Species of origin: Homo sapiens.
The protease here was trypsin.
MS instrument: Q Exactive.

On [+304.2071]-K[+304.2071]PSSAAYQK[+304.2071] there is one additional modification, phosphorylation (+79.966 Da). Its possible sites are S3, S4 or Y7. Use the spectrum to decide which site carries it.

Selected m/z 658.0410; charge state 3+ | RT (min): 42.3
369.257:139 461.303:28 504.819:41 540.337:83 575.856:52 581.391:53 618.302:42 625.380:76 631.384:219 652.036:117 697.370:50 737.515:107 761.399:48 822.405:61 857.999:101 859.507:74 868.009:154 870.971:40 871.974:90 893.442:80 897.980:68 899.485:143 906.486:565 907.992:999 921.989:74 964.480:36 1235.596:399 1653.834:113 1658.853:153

Assigned site Y7: [+304.2071]-K[+304.2071]PSSAAY[+79.9663]QK[+304.2071]. Fits Y7, not S4: b5 2+ at 540.337, y3 at 822.405 and y4 at 893.442. Y7, not S3, is consistent with b5 2+ at 540.337, y3 at 822.405 and y4 at 893.442.

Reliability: very strong
Annotation: 822.405 (y3 +Y[+79.9663]QK[+304.2071]), 893.442 (y4 +A), 964.480 (y5 +A), 1235.596 (y8 +PSS), 618.302 (y8 2+), 737.515 (b1 +[+304.2071]-K[+304.2071]), 369.257 (b1 2+), 461.303 (b3 2+ +PS), 504.819 (b4 2+ +S), 540.337 (b5 2+ +A), 575.856 (b6 2+ +A), 697.370 (b7 2+ +Y[+79.9663]), 761.399 (b8 2+ +Q), 625.380 (precursor-H3PO4 3+), 652.036 (precursor-H2O 3+)